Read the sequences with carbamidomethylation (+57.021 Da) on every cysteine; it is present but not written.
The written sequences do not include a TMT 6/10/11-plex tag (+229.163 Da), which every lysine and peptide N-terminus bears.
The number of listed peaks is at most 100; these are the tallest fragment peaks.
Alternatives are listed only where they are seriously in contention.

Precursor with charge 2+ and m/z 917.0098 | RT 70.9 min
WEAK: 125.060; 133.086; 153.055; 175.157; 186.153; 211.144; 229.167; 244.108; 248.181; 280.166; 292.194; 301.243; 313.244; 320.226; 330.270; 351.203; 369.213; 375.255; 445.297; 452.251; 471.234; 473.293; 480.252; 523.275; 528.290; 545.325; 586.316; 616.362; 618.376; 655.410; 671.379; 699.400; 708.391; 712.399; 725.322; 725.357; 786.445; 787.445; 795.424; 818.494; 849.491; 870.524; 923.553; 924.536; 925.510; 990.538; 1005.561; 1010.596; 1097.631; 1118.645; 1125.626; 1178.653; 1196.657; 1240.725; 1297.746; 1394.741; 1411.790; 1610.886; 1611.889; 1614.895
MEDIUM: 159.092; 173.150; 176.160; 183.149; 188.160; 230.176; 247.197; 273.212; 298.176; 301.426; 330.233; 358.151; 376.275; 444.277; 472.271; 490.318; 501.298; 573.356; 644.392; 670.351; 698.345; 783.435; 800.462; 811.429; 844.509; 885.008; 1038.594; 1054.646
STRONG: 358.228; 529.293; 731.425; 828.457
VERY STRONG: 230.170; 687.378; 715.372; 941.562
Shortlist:
1) QNGWLPISAM(ox)NK (99%)
Calculated mass: 1832.0020 Da
Precursor mass error: +1.6 ppm
Organism: Mus musculus
Neutral mass: 1832.005 Da
Stretches of unproven order: none
Identified fragments:
ion	m/z
imm(W)	159.09
tag ion	230.17
int(PIS-H2O)	280.17
int(PIS)	298.18
a1+	330.23
int(NGW)	358.15
b1+	358.23
int(PISA)	369.21
y1+	376.28
a2+	444.28
int(NGWL)	471.23
b2+	472.27
y2-NH3+	473.29
y2+	490.32
a3+	501.30
b3+	529.29
y3-CH4SO+	573.36
y4-CH4SO+	644.39
a4+	687.38
b4-NH3+	698.35
y4+	708.39
b4+	715.37
y5-CH4SO+	731.43
y5+	795.42
a5+	800.46
b5-NH3+	811.43
b5+	828.46
y6-CH4SO+	844.51
prec-CH4SO++	885.01
b6+	925.51
y7-CH4SO+	941.56
y7+	1005.56
a7+	1010.60
b7+	1038.59
y8-CH4SO+	1054.65
a8+	1097.63
y8+	1118.65
b8+	1125.63
b9-H2O+	1178.65
b9+	1196.66
y9-CH4SO+	1240.73
y10-CH4SO+	1297.75
y11-CH4SO+	1411.79

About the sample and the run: Source organism: Mus musculus. Sample details: run type: fraction series; material: hippocampus; time: 12 months of age; extract: RIPA-insoluble fraction (8 M urea, 2% SDS); tmt mix: wild type and N40K transgenic; fraction: 30. Enzymatic digestion was performed using trypsin. The spectra come from Q Exactive HF, and fragmentation was by HCD.